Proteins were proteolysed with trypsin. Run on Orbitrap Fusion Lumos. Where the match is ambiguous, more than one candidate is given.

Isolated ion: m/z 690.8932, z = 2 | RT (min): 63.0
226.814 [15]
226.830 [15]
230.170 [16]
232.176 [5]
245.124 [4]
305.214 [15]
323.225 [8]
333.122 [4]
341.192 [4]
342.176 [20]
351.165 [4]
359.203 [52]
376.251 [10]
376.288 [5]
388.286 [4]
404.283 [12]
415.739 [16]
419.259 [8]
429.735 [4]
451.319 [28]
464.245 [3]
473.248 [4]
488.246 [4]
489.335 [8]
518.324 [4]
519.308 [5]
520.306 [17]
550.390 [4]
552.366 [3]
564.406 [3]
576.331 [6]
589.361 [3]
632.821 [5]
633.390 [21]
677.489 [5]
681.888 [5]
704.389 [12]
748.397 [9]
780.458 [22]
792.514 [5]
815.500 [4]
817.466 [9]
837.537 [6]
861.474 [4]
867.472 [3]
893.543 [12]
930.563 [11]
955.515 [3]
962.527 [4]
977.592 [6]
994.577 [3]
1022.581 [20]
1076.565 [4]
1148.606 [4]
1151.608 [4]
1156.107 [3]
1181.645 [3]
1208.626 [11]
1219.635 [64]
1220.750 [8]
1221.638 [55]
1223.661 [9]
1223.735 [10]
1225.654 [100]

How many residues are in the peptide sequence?
The peptide has 9 residues.

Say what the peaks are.
y3	359.203
y4	488.246
y6	748.397
y7	861.474
y8	962.527
b1	419.259
b2	520.306
b3	633.390
b4	780.458
b5	893.543
b6	1022.581
y2-17	245.124
y3-18	341.192
y3-17	342.176
parent-18(2+)	681.888
whole tag	305.214

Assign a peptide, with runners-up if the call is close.
1) [TMTpro]-NTIFLEPSR (confidence 0.99)

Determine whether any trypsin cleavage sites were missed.
None were missed.

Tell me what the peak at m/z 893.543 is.
The peak at m/z 893.543 belongs to b5, i.e. the first 5 residues (NTIFL), charge 1+.

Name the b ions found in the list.
b1, b2, b3, b4, b5 and b6.